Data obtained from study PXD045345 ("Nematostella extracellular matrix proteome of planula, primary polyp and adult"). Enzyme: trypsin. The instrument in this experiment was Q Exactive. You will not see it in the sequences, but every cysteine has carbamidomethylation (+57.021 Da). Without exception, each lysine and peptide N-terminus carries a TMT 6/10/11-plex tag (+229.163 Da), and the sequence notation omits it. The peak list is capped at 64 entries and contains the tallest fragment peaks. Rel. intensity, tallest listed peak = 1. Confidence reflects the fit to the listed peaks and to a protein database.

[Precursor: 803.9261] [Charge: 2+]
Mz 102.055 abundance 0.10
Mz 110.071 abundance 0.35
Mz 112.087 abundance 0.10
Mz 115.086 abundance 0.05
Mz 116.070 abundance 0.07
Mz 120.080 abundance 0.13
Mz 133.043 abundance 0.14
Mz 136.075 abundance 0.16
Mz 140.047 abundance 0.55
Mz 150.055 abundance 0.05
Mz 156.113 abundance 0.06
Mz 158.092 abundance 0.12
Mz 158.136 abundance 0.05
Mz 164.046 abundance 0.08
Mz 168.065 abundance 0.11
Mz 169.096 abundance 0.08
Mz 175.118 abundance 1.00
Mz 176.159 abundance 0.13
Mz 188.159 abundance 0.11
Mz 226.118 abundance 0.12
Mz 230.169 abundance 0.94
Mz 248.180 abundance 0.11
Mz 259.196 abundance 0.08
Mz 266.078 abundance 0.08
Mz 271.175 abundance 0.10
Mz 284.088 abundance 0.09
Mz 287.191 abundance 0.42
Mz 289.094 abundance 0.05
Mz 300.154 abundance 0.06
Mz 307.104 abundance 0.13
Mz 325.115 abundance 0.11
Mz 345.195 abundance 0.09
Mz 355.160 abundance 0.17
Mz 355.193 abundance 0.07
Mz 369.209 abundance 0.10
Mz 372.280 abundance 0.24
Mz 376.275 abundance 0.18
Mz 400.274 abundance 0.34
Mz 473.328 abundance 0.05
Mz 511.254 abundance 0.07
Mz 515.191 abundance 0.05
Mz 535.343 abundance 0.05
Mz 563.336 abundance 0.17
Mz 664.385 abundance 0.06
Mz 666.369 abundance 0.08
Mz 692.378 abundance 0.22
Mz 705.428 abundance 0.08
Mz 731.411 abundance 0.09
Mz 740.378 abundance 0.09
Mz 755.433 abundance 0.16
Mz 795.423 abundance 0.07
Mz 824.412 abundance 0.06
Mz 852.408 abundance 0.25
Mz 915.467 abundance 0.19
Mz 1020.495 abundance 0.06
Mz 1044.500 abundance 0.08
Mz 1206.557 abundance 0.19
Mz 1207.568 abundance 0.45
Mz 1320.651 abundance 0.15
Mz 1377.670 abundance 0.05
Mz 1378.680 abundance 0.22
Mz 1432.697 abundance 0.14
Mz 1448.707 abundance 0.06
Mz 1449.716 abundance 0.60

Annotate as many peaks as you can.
{"175.12": "y1 +R", "755.43": "y7", "915.47": "y8 +C", "1044.50": "y9 +E", "1207.57": "y10 +Y", "1320.65": "y11 +I", "287.19": "b1 +G", "400.27": "b2 +I", "563.34": "b3 +Y", "692.38": "b4 +E", "852.41": "b5 +C", "1020.50": "b7 +PA", "1206.56": "b9 +GE", "158.09": "y1-NH3", "271.18": "y2-NH3", "259.20": "a1", "372.28": "a2", "535.34": "a3", "664.39": "a4", "824.41": "a5", "169.10": "internal PA", "226.12": "internal PAG", "300.15": "internal GEI", "355.16": "internal PAGE", "102.06": "immonium E", "112.09": "immonium R-NH3", "133.04": "immonium C(cam)", "136.08": "immonium Y", "230.17": "tag ion"}

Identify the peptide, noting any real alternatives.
{"GIYECPAGEILR": 0.99}

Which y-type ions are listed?
y1, y7, y8, y9, y10 and y11.

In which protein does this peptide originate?
Argininosuccinate synthase (NEMVEDRAFT_v1g173898, A7SSL8), residues 283 to 294.

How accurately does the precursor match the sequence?
Against the calculated m/z of 803.9267, the error is -0.7 ppm.